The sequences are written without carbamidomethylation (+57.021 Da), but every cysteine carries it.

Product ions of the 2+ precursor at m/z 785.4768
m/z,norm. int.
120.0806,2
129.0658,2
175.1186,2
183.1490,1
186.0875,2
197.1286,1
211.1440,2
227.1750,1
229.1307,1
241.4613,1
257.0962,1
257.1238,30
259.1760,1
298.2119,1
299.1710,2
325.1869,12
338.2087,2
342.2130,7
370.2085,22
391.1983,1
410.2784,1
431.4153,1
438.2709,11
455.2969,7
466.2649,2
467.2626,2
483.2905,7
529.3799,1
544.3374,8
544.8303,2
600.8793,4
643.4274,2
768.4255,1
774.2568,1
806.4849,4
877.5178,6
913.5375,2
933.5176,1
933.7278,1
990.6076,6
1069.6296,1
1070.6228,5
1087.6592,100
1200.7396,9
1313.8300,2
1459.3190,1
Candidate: AGQLLPLAYNLLKR
Reliability: very high
Other candidates: none in contention
Chemical formula: C73H124N20O18
Calculated mass: 1568.9402 Da
Intensity explained: 83%
Cleavages seen: 10 of 13
Precursor neutral mass: 1568.939 Da
Annotated peaks: y9 = 1087.6592; b3 = 257.1238; b4 = 370.2085; y10 = 1200.7396; y9^2 = 544.3374; a4 = 342.2130; a5 = 455.2969; b5 = 483.2905; y7 = 877.5178; y8 = 990.6076; y9-NH3 = 1070.6228; y10^2 = 600.8793; y6 = 806.4849; b5-NH3 = 466.2649; y5 = 643.4274; y1 = 175.1186; int GQL = 299.1710; int GQ = 186.0875; y11 = 1313.8300; b2 = 129.0658; int LP = 211.1440; y4 = 529.3799; int LP-CO = 183.1490; int LL = 227.1750; int YNL = 391.1983; a3 = 229.1307

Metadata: Sample species: Homo sapiens. Fragmentation type: HCD.